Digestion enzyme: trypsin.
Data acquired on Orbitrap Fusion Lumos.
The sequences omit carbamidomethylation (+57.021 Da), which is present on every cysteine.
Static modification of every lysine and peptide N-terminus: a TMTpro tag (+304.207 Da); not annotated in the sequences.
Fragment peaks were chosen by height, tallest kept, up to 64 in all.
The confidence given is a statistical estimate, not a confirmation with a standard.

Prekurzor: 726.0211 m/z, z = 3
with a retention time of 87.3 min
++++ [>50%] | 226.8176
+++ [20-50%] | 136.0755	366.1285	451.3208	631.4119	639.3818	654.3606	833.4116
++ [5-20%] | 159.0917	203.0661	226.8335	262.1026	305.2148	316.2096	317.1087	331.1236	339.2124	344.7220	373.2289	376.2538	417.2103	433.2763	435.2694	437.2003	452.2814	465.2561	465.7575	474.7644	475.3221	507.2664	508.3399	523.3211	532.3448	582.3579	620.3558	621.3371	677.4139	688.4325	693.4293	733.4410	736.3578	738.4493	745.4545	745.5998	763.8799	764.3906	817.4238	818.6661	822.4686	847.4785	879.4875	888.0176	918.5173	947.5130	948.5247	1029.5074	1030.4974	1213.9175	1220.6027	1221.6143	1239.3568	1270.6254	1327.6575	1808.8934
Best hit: FAMYPDWQPDADFIR (confident)
Mods: only the fixed ones; Theoretical neutral mass: 2175.0420 Da; Error: -0.2 ppm; Intensity explained: 24%; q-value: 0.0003; Order not fixed by the main ion series: P5-D6, W7-Q8, A11-D12, F13-R15
Peak labels:
immonium Y: 136.0755
immonium W: 159.0917
tag ion: 305.2148
y7++: 417.2103
y3: 435.2694
b1: 452.2814
b2: 523.3211
y5: 621.3371
b3: 654.3606
y6: 736.3578
b4: 817.4238
y7: 833.4116
b6: 1029.5074
Apparently also in the isolation window: QFIEGFEDGIVGMK, 3+, precursor 726.73. Ions: y1 451.3208, y2 582.3579, y3 639.3818, b3 693.4293, y4 738.4493, b4 822.4686, b5 879.4875, b8 1270.6254